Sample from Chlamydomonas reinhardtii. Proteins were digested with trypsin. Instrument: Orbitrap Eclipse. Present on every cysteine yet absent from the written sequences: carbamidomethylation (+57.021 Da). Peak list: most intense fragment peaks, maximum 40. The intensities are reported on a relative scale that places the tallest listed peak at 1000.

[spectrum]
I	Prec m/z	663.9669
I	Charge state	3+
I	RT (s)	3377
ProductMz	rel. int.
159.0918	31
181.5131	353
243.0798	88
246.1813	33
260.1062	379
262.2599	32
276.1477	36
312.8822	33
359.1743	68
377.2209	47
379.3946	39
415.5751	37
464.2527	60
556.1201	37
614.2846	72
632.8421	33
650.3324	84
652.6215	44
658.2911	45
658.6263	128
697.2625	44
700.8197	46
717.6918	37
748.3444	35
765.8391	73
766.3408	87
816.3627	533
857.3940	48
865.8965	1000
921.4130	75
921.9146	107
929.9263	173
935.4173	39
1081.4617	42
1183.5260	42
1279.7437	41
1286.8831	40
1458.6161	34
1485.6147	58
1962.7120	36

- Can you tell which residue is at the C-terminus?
  Lysine, i.e. K.

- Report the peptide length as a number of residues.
  The peptide is 16 residues long.

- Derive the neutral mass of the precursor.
  Applying (m/z − 1.00728) × 3 yields 1988.879 Da.

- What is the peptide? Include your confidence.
  1. MQVTMDRYEADWSMVK (0.99)

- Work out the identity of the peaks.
  246.18  y2
377.22  y3
464.25  y4
650.33  y5
765.84  y12^2+
816.36  y13^2+
865.90  y14^2+
929.93  y15^2+
260.11  b2
359.17  b3
921.41  y15-NH3^2+
243.08  b2-NH3
658.29  precursor-NH3^3+
159.09  Imm-W
766.34  y12^2+ isotope
921.91  y15-NH3^2+ isotope

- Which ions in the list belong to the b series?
  b2 and b3.

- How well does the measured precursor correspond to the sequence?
  Calc. m/z 663.9671, error -0.3 ppm.

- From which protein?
  phosphoglycerate mutase (2,3-diphosphoglycerate-independent) (CHLRE_06g272050v5, A8HVU5), residues 274 to 289; number of other genes with the same peptide: 1.